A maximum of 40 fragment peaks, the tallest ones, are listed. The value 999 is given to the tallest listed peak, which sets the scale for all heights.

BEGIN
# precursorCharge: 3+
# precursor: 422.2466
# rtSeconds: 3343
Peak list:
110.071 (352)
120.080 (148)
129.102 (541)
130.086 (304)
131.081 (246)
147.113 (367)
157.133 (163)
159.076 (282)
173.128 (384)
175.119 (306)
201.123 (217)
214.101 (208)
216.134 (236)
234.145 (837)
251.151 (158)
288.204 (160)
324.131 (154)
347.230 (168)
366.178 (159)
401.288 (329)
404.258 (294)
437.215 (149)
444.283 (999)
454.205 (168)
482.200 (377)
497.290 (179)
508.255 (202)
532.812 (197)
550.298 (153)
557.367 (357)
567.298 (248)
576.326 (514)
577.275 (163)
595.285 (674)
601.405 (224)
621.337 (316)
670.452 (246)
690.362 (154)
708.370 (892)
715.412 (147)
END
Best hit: ISAADHLLPLSK [firm, 99%]
Theoretical neutral mass: 1263.7187 Da
Share of listed intensity explained: 75%
Protein: Leucine rich repeat-containing protein (TGME49_304670, A0A125YYU3)
Organism: Toxoplasma gondii
Neutral mass: 1263.718 Da
Labelled peaks:
* 444.283 = y(4)
* 708.370 = b(7)
* 234.145 = y(2)
* 595.285 = b(6)
* 129.102 = y(1)-H2O
* 576.326 = y(11)++
* 173.128 = a(2)
* 147.113 = y(1)
* 557.367 = y(5)
* 110.071 = immonium H
* 130.086 = y(1)-NH3
* 404.258 = y(7)++
* 159.076 = int. SA
* 131.081 = int. SA-CO
* 670.452 = y(6)
* 216.134 = y(2)-H2O
* 201.123 = b(2)
* 532.812 = y(10)++
* 497.290 = y(9)++
* 347.230 = y(3)
* 577.275 = b(6)-H2O
* 366.178 = int. DHL
* 251.151 = int. HL
* 690.362 = b(7)-H2O
* 324.131 = int. ADH
* 437.215 = int. ADHL

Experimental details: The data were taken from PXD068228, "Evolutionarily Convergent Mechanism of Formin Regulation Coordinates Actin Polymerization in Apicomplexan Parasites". Taxonomy: Toxoplasma gondii ME49. Experimental condition: strain: ME49; extract: in-gel tryptic digest. Cleavage enzyme: trypsin. Instrument = Orbitrap Eclipse.